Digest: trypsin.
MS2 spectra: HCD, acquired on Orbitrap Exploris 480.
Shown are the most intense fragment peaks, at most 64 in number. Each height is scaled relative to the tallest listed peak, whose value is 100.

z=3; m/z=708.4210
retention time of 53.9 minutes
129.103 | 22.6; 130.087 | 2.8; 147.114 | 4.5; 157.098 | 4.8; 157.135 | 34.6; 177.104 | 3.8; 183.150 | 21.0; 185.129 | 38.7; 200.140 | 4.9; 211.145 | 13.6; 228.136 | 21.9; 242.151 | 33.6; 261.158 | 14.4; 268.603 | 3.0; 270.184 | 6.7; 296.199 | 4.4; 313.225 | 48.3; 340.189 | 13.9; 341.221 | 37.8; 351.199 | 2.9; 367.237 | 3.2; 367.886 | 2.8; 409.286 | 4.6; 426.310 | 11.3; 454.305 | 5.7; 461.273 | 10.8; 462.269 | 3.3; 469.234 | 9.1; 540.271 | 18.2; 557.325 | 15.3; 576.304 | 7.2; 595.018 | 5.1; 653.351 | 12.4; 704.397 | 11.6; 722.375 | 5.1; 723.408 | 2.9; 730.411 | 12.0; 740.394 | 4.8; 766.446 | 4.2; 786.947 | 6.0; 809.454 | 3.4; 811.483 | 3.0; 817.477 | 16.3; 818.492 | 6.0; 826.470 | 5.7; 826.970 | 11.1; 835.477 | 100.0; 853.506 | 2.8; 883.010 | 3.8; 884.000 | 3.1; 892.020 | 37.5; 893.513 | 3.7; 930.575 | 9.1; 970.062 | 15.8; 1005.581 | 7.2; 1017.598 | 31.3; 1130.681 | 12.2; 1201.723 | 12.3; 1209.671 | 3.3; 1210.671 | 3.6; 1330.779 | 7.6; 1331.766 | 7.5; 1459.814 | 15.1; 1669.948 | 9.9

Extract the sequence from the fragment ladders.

A precursor at m/z 708.4210 with charge 3+ means a neutral mass of 2122.241 Da.

y ions read from the C-terminal end; the starting point is water plus a proton (19.018):
y1 147.114: +128.096 = K
y2 261.158: +114.044 = N
y4 461.273: +200.115 = a gap (could be L/I + S, or T + V, in either order)
y5 576.304: +115.031 = D
y6 704.397: +128.093 = K
y7 817.477: +113.080 = L/I
y8 930.575: +113.098 = L/I
y9 1017.598: +87.023 = S
y10 1130.681: +113.083 = L/I
y11 1201.723: +71.042 = A
y12 1330.779: +129.056 = E
y13 1459.814: +129.035 = E
y15 1669.948: +210.134 = a gap (could be L/I + P, in either order)
What remains between the final y ion and the whole peptide (MH+)? 453.30 = an open gap

Beginning at a proton (1.007), read the b ions from the N-terminus:
b2 185.129: +184.122 = a gap (could be A + L/I, in either order)
b3 242.151: +57.022 = G
b4 341.221: +99.070 = V
b5 454.305: +113.084 = L/I

Reading, N- to C-terminus: [184.122]GVL[210.134]EEALSLLKD[200.115]NK (unresolved stretches are given as masses). L is written for L/I.

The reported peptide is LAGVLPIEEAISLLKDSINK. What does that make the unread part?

184.122 Da is LA, whose residues add up to 184.121.
210.134 Da is PI, whose residues add up to 210.137.
200.115 Da is SI, whose residues add up to 200.116.
Calculated mass 2122.225 Da; observed 2122.241 Da.

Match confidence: firm
Fragment matches:
  147.114 y_1
  261.158 y_2
  461.273 y_4
  576.304 y_5
  704.397 y_6
  817.477 y_7
  930.575 y_8
  1017.598 y_9
  1130.681 y_10
  1201.723 y_11
  1330.779 y_12
  1459.814 y_13
  730.411 y_13^2+
  786.947 y_14^2+
  1669.948 y_15
  835.477 y_15^2+
  892.020 y_16^2+
  970.062 y_18^2+
  1005.581 y_19^2+
  185.129 b_2
  242.151 b_3
  341.221 b_4
  454.305 b_5
  129.103 y_1-H2O
  130.087 y_1-NH3
  557.325 y_10-NH3^2+
  826.470 y_15-H2O^2+
  826.970 y_15-NH3^2+
  883.010 y_16-H2O^2+
  157.135 a_2
  313.225 a_4
  426.310 a_5
  157.098 internal GV
  183.150 internal LP-CO
  200.140 internal IN-CO
  211.145 internal LP
  228.136 internal IN
  270.184 internal GVL
  340.189 internal PIE
  367.237 internal GVLP
  469.234 internal PIEE
  540.271 internal PIEEA
  653.351 internal PIEEAI